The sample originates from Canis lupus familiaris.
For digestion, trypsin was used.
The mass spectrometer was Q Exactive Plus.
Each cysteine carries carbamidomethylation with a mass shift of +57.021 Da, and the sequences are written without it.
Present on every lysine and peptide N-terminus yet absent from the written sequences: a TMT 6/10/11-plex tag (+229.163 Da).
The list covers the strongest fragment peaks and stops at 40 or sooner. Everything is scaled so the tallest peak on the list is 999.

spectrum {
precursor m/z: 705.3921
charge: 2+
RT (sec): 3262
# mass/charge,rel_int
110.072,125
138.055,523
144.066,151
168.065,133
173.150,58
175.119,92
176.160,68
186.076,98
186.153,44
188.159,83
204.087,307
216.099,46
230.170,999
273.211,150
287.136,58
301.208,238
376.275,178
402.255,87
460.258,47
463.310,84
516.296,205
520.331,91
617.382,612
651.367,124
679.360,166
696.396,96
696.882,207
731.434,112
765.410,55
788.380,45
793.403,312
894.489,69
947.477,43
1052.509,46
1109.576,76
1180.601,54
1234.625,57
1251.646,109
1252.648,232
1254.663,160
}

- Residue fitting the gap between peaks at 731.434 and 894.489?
  Between the peaks lies a gap of 163.055, matching tyrosine (Y), for which the residue mass is 163.063.

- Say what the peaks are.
  cleaved tag at 230.170, y4 at 617.382, b5 at 793.403, b1 at 301.208, parent-NH3²⁺ at 696.882, b3 at 516.296, y1 at 376.275, b4 at 679.360, a1 at 273.211, a4 at 651.367, y5 at 731.434, parent-H2O²⁺ at 696.396, y3 at 520.331, b2 at 402.255, y2 at 463.310, y8 at 1109.576, y6 at 894.489, a5 at 765.410, internal-TN at 216.099, b7 at 947.477

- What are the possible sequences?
  ATNYNPGSK
P(correct): 0.99
Competing matches: -

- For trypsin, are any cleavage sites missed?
  None.

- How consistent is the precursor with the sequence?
  A theoretical m/z of 705.3931 puts the error at -1.4 ppm.